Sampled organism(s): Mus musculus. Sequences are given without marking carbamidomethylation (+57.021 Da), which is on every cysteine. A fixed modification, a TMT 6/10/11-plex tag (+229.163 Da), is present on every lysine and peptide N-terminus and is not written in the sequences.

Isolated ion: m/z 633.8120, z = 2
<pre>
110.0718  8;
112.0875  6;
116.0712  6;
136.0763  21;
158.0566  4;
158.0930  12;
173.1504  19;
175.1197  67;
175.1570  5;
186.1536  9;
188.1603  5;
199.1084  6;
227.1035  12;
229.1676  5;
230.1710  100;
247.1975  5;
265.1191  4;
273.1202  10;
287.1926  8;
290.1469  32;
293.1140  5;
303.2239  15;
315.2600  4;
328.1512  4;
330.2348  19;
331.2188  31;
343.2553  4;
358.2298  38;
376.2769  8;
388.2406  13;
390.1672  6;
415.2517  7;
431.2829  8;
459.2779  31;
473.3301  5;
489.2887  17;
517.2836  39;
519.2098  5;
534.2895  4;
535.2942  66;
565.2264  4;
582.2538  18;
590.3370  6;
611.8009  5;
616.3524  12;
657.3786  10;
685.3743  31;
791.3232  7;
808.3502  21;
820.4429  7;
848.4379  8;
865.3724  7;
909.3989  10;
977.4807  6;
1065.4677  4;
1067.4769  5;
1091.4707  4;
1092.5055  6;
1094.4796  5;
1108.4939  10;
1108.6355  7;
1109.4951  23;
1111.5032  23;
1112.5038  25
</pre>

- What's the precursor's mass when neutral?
  The expression (m/z − 1.00728) × 2 evaluates to 1265.609 Da.

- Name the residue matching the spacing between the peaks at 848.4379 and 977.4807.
  The peaks are 129.0428 apart, matching glutamine (Q) with deamidation with residue mass 129.0426.

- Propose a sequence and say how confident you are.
  QTPEYQ(deam)N(deam)R - 99%

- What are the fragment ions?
  - whole tag, 230.1710
- y1, 175.1197
- b1, 358.2298
- y2, 290.1469
- b4, 685.3743
- b2, 459.2779
- imm. Y, 136.0763
- y6, 808.3502
- a1, 330.2348
- y4, 582.2538
- y1-NH3, 158.0930
- y7, 909.3989
- y2-NH3, 273.1202
- a4, 657.3786
- a2, 431.2829
- b5, 848.4379
- a5, 820.4429
- y6-NH3, 791.3232
- b7, 1092.5055
- internal PEY, 390.1672
- b6, 977.4807
- imm. R-NH3, 112.0875
- internal PEYQ(deam), 519.2098
- y4-NH3, 565.2264
- internal TPE, 328.1512

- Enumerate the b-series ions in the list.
  b1, b2, b4, b5, b6 and b7.

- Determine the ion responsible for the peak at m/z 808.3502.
  m/z 808.3502 represents y6, namely the last 6 residues (PEYQNR), charge 1+.

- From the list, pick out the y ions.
  y1, y2, y4, y6 and y7.